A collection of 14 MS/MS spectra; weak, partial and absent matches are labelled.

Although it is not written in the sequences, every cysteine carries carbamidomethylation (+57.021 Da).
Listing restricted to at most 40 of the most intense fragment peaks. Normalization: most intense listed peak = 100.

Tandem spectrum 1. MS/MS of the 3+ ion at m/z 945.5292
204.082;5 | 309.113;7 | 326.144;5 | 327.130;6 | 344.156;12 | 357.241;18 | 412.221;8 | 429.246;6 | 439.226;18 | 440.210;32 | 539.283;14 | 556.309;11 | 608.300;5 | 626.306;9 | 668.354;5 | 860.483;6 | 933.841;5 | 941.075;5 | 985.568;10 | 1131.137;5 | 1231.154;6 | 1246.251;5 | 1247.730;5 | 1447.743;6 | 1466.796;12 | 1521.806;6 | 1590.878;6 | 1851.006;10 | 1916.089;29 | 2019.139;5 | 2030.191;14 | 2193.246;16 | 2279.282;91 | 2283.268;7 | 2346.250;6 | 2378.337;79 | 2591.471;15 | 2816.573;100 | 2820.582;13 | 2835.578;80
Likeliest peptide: QNTIVSYLPLSHIAAQLTDIWIPIK - probable, 90%
Precursor mass error: -3.0 ppm
Bond coverage: 6 of 24
Peak labels: [(326.144, "b3-H2O"), (327.130, "b3-NH3"), (344.156, "b3"), (439.226, "b4-H2O"), (440.210, "b4-NH3"), (539.283, "b5-NH3"), (556.309, "b5"), (626.306, "b6-NH3"), (668.354, "b12-H2O++"), (985.568, "y8"), (1131.137, "y20-H2O++"), (1231.154, "b22-NH3++"), (1466.796, "b13"), (1590.878, "b15-H2O"), (1916.089, "y17"), (2279.282, "y20"), (2378.337, "y21")]

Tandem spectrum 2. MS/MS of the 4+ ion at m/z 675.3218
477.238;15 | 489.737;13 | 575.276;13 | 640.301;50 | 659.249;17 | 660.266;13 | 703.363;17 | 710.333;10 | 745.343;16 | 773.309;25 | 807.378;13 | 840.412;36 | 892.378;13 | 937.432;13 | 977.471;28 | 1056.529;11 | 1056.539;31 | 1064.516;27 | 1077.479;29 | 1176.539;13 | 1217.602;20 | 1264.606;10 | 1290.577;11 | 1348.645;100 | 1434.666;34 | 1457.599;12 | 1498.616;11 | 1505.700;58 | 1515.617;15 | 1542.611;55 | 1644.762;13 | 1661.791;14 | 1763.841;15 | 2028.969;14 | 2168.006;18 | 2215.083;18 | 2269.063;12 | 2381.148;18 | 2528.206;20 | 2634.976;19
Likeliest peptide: GNFLTHHETGVAGANQSHTVYSQSR - probable, 90%
Precursor mass error: -2.3 ppm
Bond coverage: 10 of 24
Peak labels: [(477.238, "y4"), (640.301, "y5"), (745.343, "b15-NH3++"), (807.378, "b7"), (840.412, "y7"), (937.432, "y18-H2O++"), (977.471, "y8"), (1064.516, "y9"), (1077.479, "b10-NH3"), (1176.539, "b11-NH3"), (1264.606, "b12"), (1434.666, "y13"), (1505.700, "y14"), (1644.762, "y16-NH3"), (1661.791, "y16"), (2028.969, "y19")]

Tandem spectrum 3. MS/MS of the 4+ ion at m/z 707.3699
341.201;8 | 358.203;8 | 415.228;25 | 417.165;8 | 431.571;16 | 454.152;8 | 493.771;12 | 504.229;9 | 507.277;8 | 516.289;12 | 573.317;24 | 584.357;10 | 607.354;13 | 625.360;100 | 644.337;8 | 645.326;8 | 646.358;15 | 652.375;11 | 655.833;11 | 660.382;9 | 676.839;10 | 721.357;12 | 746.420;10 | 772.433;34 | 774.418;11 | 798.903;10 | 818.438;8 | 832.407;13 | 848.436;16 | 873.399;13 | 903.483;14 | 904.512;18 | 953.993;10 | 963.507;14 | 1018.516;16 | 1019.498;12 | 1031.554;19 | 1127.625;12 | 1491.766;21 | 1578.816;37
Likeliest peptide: KKEFEQIQIFMSSVIDMFPIGPNK - probable, 90%
Precursor mass error: +0.3 ppm
Bond coverage: 10 of 23
Peak labels: [(358.203, "y3"), (415.228, "y4"), (507.277, "b8-H2O++"), (516.289, "b8++"), (625.360, "y6"), (644.337, "b5-H2O"), (645.326, "b5-NH3"), (646.358, "b10++"), (772.433, "y7"), (798.903, "b13++"), (848.436, "b14++"), (903.483, "b7"), (953.993, "b16-NH3++"), (1018.516, "y9"), (1019.498, "b17-NH3++"), (1031.554, "b8"), (1127.625, "b9-NH3"), (1491.766, "b12-H2O"), (1578.816, "b13-H2O")]

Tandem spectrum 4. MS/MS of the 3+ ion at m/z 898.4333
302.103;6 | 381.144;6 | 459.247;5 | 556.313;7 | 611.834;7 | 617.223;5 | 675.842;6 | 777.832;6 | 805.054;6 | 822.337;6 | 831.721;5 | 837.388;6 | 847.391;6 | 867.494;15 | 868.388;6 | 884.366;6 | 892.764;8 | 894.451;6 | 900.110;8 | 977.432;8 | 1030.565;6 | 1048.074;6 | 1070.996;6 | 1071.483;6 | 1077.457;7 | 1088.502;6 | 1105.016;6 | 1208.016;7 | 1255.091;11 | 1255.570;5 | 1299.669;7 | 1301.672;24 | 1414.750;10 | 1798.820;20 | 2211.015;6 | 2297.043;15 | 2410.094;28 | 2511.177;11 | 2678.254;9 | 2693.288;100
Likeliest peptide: AIVNSCIEHYHDNCLPTIFVYK - uncertain, 60%
Peak labels: [(556.313, "y4"), (867.494, "y7"), (892.764, "parent-NH3+++"), (1105.016, "y17++"), (1255.091, "y20++"), (2410.094, "y19"), (2693.288, "parent")]

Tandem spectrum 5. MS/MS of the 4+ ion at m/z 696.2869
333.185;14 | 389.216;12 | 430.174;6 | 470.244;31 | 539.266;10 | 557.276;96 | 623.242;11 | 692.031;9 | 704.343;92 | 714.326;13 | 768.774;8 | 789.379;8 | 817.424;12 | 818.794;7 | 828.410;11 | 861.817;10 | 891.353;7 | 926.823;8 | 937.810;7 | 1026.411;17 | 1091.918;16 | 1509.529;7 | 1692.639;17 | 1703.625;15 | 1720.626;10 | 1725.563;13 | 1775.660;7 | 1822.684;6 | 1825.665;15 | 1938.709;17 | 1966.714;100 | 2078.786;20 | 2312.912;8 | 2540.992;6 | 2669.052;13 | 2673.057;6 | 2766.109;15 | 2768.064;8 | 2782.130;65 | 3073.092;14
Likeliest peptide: CCYGEFPFEELTQCADAHLFCK - uncertain, 45%
Peak labels: [(692.031, "parent-NH3++++"), (704.343, "y5"), (2078.786, "b17"), (2782.130, "parent")]

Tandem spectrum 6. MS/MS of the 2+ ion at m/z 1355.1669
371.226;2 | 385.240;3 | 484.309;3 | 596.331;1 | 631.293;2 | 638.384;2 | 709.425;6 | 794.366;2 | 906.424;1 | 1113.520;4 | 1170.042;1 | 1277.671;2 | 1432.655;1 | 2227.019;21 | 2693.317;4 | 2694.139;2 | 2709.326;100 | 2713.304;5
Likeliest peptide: VSAILPGAPDNELPSNEVFQEPEEK - probable, 90%
Precursor mass error: +0.4 ppm
Bond coverage: 7 of 24
Peak labels: [(371.226, "b4"), (484.309, "b5"), (631.293, "y5"), (638.384, "b7"), (709.425, "b8"), (906.424, "y7"), (1113.520, "y20++"), (1170.042, "y21++"), (1277.671, "b13"), (1432.655, "y12"), (2709.326, "parent")]

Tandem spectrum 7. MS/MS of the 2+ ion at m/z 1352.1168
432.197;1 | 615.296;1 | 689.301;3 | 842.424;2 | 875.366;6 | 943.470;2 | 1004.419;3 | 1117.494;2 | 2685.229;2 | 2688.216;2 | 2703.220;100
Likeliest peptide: VDVSVDGGLTWQEAELEGEEQCPR - probable, 90%
Precursor mass error: +2.2 ppm
Bond coverage: 7 of 23
Peak labels: [(432.197, "y3"), (615.296, "b6"), (689.301, "y5"), (842.424, "b9"), (875.366, "y7"), (943.470, "b10"), (1117.494, "y9"), (2703.220, "parent")]

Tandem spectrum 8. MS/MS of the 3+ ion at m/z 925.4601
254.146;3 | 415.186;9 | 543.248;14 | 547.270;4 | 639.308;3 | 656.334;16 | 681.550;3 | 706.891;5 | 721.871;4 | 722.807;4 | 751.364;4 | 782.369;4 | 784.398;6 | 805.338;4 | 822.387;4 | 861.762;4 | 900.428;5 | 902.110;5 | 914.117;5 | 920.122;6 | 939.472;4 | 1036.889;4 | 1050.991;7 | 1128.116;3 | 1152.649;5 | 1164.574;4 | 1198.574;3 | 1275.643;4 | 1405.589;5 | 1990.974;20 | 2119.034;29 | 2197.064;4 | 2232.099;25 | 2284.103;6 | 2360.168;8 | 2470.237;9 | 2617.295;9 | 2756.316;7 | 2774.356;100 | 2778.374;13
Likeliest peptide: ASQQQLQDTESALSAHLQELTNAYK - uncertain, 60%
Peak labels: [(415.186, "b4"), (543.248, "b5"), (639.308, "b6-NH3"), (656.334, "b6"), (784.398, "b7"), (1990.974, "y18"), (2119.034, "y19"), (2232.099, "y20"), (2360.168, "y21"), (2470.237, "y22-H2O"), (2774.356, "parent")]

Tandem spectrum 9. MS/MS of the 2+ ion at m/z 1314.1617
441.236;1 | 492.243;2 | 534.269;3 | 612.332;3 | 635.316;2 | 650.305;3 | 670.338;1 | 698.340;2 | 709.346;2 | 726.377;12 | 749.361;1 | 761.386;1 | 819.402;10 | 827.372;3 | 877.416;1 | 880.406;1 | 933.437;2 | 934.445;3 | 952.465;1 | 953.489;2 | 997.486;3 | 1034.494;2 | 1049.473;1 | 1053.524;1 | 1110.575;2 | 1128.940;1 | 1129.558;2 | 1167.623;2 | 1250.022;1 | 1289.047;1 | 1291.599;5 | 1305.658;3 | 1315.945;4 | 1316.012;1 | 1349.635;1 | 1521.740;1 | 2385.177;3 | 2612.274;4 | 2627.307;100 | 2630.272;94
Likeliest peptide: IEQQLNPETLLQWTNPSTMANAK - probable, 90%
Precursor mass error: +1.0 ppm
Bond coverage: 10 of 22
Peak labels: [(534.269, "y5"), (612.332, "b5"), (635.316, "y6"), (709.346, "b6-NH3"), (726.377, "b6"), (819.402, "y8"), (933.437, "y9"), (952.465, "b8"), (1034.494, "y10"), (1053.524, "b9"), (1305.658, "parent-NH3++"), (2385.177, "y21"), (2627.307, "parent")]

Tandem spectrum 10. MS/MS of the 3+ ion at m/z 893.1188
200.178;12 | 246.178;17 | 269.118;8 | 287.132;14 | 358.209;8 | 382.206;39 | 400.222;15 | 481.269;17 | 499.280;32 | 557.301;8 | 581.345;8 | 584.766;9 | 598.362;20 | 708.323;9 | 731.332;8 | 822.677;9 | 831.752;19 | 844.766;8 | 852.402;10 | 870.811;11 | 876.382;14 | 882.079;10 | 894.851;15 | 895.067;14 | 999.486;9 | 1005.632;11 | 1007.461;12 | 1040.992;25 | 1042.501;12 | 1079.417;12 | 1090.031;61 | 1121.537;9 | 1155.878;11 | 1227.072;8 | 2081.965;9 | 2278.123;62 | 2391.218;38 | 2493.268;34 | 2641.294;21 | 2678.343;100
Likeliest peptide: GQTLVVQFTVKHEQNIDCGGGYVK - probable, 90%
Precursor mass error: +0.6 ppm
Bond coverage: 6 of 23
Peak labels: [(246.178, "y2"), (287.132, "b3"), (382.206, "b4-H2O"), (400.222, "b4"), (481.269, "b5-H2O"), (499.280, "b5"), (598.362, "b6"), (852.402, "y15++"), (1040.992, "b18-NH3++"), (1090.031, "y19++"), (2278.123, "y20"), (2391.218, "y21")]

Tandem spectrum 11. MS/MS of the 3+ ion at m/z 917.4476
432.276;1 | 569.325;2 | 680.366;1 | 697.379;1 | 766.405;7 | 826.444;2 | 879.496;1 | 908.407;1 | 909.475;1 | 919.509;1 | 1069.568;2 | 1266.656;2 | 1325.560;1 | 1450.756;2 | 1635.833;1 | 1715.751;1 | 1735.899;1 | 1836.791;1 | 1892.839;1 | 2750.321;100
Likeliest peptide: ATSLPNDVAQDLCGVENQLQRHER - uncertain, 50%; or AIEKDSCEDIGVEEASELSKLNVSK - outside chance, 10%
Different peptides fit this precursor.
Peak labels (best match): [(2750.321, "parent")]

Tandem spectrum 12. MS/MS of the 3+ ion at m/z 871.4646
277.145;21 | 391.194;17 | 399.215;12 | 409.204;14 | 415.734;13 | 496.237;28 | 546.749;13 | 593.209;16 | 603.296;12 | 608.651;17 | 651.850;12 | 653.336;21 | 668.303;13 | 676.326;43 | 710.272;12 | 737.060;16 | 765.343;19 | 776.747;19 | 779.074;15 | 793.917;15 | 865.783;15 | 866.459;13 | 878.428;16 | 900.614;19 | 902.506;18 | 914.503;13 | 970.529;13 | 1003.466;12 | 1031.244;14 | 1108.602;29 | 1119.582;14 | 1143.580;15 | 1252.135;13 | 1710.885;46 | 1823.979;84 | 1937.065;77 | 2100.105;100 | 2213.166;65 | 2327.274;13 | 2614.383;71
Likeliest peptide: LGDLNYLIYVFPDRPKDEVFAK - uncertain, 60%
Peak labels: [(496.237, "b5-NH3"), (676.326, "b6"), (865.783, "parent-NH3+++"), (902.506, "b8"), (1710.885, "y14"), (1823.979, "y15"), (1937.065, "y16"), (2100.105, "y17"), (2327.274, "y19")]

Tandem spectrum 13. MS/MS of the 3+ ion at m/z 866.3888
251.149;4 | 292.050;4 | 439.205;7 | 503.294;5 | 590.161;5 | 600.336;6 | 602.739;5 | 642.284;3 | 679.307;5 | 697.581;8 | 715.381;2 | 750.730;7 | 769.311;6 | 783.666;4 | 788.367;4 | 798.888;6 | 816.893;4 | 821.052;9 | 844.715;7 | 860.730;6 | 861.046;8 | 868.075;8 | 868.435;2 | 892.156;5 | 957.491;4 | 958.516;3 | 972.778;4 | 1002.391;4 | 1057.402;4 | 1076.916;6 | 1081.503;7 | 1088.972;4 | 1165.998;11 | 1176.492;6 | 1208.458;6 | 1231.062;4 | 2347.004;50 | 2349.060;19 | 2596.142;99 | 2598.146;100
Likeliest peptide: HLPSECYDTTDTYGNKDPVAASR - probable, 90%
Precursor mass error: -2.1 ppm
Bond coverage: 7 of 22
Peak labels: [(251.149, "b2"), (503.294, "y5"), (600.336, "y6"), (602.739, "b10++"), (715.381, "y7"), (860.730, "parent-NH3+++"), (957.491, "y9"), (1002.391, "b8"), (1088.972, "b19-NH3++"), (2347.004, "y21")]

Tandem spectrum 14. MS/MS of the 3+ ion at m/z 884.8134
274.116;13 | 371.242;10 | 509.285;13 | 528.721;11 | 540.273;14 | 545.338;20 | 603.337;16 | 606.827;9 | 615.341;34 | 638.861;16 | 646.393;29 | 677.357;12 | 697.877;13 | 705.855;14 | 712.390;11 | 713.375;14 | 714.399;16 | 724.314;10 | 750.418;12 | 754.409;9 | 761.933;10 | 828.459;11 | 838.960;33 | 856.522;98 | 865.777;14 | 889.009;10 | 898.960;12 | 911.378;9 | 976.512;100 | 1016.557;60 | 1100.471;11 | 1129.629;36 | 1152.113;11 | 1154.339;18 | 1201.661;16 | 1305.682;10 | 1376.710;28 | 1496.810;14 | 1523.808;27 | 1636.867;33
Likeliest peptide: EEISPHLAVPGVFFICPLTGVTLR - probable, 90%
Precursor mass error: +1.4 ppm
Bond coverage: 9 of 23
Peak labels: [(371.242, "y3-H2O"), (545.338, "y5"), (615.341, "b12++"), (638.861, "y11++"), (646.393, "y6"), (712.390, "y12++"), (761.933, "y13++"), (838.960, "y15++"), (856.522, "y8"), (898.960, "b16++"), (976.512, "b9"), (1016.557, "y9"), (1129.629, "y10"), (1376.710, "b13"), (1523.808, "b14"), (1636.867, "b15")]

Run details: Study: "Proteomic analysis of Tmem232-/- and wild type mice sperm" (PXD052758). Sample from Mus musculus. The protein sample was treated with trypsin for digestion. Measurements were performed with timsTOF Pro as the instrument. Note that fragments of known charge are reported as if singly charged.